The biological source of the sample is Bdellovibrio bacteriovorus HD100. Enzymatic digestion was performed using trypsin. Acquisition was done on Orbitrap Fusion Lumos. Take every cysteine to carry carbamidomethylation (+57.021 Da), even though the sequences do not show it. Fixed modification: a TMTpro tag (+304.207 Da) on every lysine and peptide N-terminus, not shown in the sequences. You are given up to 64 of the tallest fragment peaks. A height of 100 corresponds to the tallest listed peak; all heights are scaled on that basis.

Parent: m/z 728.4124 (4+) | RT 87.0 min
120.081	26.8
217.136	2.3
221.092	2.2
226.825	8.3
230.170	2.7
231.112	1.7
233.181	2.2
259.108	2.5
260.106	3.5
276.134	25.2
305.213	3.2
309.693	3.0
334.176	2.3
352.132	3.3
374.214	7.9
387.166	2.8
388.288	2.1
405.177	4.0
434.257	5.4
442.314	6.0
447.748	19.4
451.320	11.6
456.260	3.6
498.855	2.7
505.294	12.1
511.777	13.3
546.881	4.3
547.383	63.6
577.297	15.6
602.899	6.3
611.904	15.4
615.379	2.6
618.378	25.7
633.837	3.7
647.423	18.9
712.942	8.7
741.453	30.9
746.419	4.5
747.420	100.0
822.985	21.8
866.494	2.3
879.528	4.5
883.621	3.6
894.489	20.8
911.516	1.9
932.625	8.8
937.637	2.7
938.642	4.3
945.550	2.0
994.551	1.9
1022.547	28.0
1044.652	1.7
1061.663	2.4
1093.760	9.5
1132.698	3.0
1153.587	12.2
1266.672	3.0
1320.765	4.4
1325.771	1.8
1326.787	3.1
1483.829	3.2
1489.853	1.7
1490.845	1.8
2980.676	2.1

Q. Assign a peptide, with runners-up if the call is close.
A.
1) EALEFQMLYGMAEPIKK: 0.99

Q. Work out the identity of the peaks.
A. [(120.08, "imm F"), (221.09, "int(YG)"), (260.11, "int(QM)"), (276.13, "int(FQ)"), (305.21, "whole tag"), (334.18, "int(LYG)"), (352.13, "int(YGM)"), (387.17, "int(EFQ-H2O)"), (405.18, "int(EFQ)"), (434.26, "b1+"), (442.31, "y2++"), (451.32, "y1+"), (498.86, "y3++"), (505.29, "b2+"), (547.38, "y4++"), (602.90, "y5-H2O++"), (611.90, "y5++"), (618.38, "b3+"), (647.42, "y6++"), (712.94, "y7++"), (741.45, "y8++"), (747.42, "b4+"), (822.99, "y9++"), (866.49, "a5+"), (879.53, "y10++"), (883.62, "y2+"), (894.49, "b5+"), (994.55, "a6+"), (1022.55, "b6+"), (1093.76, "y4+"), (1153.59, "b7+"), (1266.67, "b8+")]

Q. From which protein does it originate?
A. L-glutamate gamma-semialdehyde dehydrogenase (putA, Q6MNK1), residues 373 to 389.

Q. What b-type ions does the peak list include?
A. b1, b2, b3, b4, b5, b6, b7 and b8.

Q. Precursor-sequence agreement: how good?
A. The error is -0.4 ppm, given a calculated m/z of 728.4127.

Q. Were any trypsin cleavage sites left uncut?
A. Total missed: 1 (after K16).